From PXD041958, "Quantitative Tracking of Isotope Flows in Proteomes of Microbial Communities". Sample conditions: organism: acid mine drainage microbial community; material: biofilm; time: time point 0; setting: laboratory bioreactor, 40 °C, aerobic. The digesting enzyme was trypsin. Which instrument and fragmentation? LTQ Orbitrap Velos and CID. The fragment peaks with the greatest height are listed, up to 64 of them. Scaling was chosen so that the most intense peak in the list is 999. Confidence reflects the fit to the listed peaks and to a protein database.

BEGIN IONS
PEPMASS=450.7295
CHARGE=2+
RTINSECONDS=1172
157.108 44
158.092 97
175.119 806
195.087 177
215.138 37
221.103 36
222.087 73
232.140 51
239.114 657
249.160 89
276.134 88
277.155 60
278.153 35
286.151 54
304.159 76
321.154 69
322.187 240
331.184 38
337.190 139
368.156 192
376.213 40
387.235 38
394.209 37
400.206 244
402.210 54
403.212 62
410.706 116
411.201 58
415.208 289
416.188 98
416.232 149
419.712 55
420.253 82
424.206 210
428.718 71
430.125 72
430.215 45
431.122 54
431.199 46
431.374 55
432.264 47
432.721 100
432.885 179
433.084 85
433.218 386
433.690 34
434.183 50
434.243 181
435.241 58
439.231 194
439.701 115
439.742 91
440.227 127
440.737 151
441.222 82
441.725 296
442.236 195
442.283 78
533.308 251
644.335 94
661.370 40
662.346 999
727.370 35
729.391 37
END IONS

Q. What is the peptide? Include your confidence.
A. THETTVGR (confidence 99%)

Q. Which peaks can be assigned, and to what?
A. 157.108 (y1-H2O); 158.092 (y1-NH3); 175.119 (y1); 221.103 (b2-H2O); 232.140 (y2); 239.114 (b2); 368.156 (b3); 400.206 (y7++); 441.725 (p-H2O++); 533.308 (y5); 644.335 (y6-H2O); 662.346 (y6)

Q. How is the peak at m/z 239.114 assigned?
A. m/z 239.114: b2, the first 2 residues (TH), charge 1+.